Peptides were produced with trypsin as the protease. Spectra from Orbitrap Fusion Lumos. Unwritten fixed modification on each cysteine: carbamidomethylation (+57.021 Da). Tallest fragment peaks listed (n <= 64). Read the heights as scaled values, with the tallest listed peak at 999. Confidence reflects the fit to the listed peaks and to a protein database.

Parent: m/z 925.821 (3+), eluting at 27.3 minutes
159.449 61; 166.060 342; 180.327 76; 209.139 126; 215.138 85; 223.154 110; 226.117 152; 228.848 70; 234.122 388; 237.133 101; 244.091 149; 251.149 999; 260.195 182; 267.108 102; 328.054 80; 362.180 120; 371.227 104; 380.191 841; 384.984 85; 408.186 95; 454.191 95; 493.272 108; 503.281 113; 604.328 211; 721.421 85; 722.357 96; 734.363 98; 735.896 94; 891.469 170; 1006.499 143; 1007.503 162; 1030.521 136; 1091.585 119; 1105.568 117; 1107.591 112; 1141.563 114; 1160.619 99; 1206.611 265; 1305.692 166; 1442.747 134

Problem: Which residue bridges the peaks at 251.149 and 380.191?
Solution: Subtraction gives 129.042, which matches the residue mass of glutamate (E) (129.043).

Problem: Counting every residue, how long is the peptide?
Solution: 24 amino acid residues.

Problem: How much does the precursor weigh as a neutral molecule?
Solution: First m/z − 1.00728, then × 3: 2774.441 Da.

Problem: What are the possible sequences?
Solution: IHEIQKDKNNLHVTVDSSITNELK
ID confidence: 99%

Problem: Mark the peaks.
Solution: 260.195 [y2 +LK] | 503.281 [y4 +NE] | 604.328 [y5 +T] | 891.469 [y8 +SSI] | 1006.499 [y9 +D] | 1105.568 [y10 +V] | 1206.611 [y11 +T] | 1305.692 [y12 +V] | 1442.747 [y13 +H] | 251.149 [b2 +IH] | 380.191 [b3 +E] | 493.272 [b4 +I] | 735.896 [b12++] | 371.227 [y3-H2O] | 362.180 [b3-H2O] | 223.154 [a2] | 209.139 [int(HV-CO)] | 215.138 [int(IT)] | 237.133 [int(HV)] | 244.091 [int(NE)] | 267.108 [int(HE)] | 1007.503 [y9 isotope]

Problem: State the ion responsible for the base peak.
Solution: That's b2 at m/z 251.149, in other words the first 2 residues (IH), charge 1+.

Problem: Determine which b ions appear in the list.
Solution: b2, b3, b4 and b12.

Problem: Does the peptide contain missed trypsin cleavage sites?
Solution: 2 left uncut: after K6 and K8.

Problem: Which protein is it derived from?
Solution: Riboflavin synthase (Fjoh_0650, A5FM93), residues 12 to 35.